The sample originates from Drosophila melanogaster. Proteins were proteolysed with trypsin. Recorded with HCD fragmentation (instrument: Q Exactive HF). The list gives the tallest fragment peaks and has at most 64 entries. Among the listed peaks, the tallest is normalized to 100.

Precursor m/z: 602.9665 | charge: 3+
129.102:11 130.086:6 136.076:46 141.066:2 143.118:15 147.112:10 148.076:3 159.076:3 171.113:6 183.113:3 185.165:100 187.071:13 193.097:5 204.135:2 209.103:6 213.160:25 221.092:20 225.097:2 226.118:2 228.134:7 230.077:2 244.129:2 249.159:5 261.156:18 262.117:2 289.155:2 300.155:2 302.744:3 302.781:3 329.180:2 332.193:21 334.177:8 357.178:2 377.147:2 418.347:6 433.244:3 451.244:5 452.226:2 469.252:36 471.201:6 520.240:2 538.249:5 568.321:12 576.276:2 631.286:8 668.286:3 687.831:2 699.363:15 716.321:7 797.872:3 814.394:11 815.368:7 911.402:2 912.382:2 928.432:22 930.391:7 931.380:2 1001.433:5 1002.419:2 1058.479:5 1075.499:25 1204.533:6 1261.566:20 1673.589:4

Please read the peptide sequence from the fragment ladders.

Precursor: m/z 602.9665; charge: 3+; neutral mass: 1805.878 Da.

From a start of water plus a proton (19.018), the y ions read from the C-terminal end:
y1 147.112: +128.094 = K
y2 261.156: +114.044 = N
y3 332.193: +71.037 = A
y4 469.252: +137.059 = H
y5 568.321: +99.069 = V
y6 699.363: +131.042 = M
y7 814.394: +115.031 = D
y8 928.432: +114.038 = N
y9 1075.499: +147.067 = F
y10 1204.533: +129.034 = E
y11 1261.566: +57.033 = G
Taking the last y ion from MH+ leaves 545.32 = an unread stretch

b-ion ladder, read starting at the N-terminus, from a single proton (1.007):
b2 213.160: +212.153 = maybe L/I + V; order not shown
b4 433.244: +220.084 = maybe G + Y; order not shown

The complement of y 1261.566 lies 113.08 from b 433.244: L/I

What the steps support is (212.153 Da)(220.084 Da)LGEFNDMVHANK; they leave the rest open. Leu and Ile weigh the same, so both are written L.

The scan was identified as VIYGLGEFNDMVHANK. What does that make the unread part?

VI weighs 212.152, for the gap of 212.153.
YG weighs 220.085, for the gap of 220.084.
Calculated mass 1805.877 Da; observed 1805.878 Da.

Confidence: 99%
Ions assigned: 147.112 y1+, 261.156 y2+, 332.193 y3+, 469.252 y4+, 568.321 y5+, 699.363 y6+, 814.394 y7+, 928.432 y8+, 1075.499 y9+, 538.249 y9++, 1204.533 y10+, 1261.566 y11+, 631.286 y11++, 687.831 y12++, 797.872 y14++, 213.160 b2+, 433.244 b4+, 129.102 y1-H2O+, 130.086 y1-NH3+, 244.129 y2-NH3+, 451.244 y4-H2O+, 452.226 y4-NH3+, 911.402 y8-NH3+, 1058.479 y9-NH3+, 185.165 a2+, 143.118 int. GL-CO, 159.076 int. GE-CO, 171.113 int. GL, 187.071 int. GE, 193.097 int. YG-CO, 209.103 int. HA, 221.092 int. YG, 228.134 int. GLG, 230.077 int. ND, 262.117 int. FN, 300.155 int. LGE, 334.177 int. IYG, 357.178 int. GLGE, 377.147 int. FND, 136.076 immonium Y